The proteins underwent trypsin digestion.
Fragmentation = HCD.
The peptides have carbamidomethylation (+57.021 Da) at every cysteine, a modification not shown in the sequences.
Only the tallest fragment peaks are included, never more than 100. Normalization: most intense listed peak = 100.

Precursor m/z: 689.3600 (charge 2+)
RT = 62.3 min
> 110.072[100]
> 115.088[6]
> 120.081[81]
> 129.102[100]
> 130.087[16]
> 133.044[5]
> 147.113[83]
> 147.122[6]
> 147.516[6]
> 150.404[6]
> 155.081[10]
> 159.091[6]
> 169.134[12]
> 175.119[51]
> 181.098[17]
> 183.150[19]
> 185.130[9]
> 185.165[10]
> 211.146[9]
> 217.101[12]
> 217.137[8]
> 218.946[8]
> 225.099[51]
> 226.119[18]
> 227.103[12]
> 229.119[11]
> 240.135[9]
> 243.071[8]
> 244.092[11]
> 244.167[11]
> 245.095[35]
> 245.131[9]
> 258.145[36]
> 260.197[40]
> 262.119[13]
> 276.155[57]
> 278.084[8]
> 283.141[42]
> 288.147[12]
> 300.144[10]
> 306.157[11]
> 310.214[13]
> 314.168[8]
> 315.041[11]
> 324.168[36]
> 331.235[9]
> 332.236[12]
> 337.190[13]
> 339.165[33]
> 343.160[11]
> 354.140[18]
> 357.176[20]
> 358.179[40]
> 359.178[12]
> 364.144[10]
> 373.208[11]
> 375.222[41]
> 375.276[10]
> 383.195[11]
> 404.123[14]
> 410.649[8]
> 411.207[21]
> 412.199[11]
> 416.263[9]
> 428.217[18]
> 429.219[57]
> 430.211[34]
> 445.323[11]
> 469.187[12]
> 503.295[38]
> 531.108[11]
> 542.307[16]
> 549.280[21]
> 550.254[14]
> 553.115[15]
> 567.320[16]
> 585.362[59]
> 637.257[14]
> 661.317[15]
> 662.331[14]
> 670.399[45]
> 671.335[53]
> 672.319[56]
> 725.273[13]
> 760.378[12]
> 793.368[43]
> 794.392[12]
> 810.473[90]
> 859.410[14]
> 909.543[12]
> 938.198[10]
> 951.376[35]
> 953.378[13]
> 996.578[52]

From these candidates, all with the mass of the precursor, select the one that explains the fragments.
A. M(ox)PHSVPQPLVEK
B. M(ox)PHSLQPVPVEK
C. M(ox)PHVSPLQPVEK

The answer is M(ox)PHSVPQPLVEK, option A. The b and y ions that match come to 11 for A, 8 for B and 7 for C.

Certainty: 0.90
Peak annotations:
* 110.072 = imm H
* 129.102 = y1-H2O
* 130.087 = y1-NH3
* 147.113 = y1
* 181.098 = b2-CH4SO
* 217.101 = a2
* 245.095 = b2
* 258.145 = y2-H2O
* 276.155 = y2
* 306.157 = int(HSV-H2O)
* 310.214 = int(PLV)
* 324.168 = int(HSV)
* 364.144 = b3-H2O
* 375.222 = y3
* 469.187 = b4
* 567.320 = y10 2+
* 585.362 = y5
* 793.368 = b7
* 810.473 = y7
* 909.543 = y8
* 996.578 = y9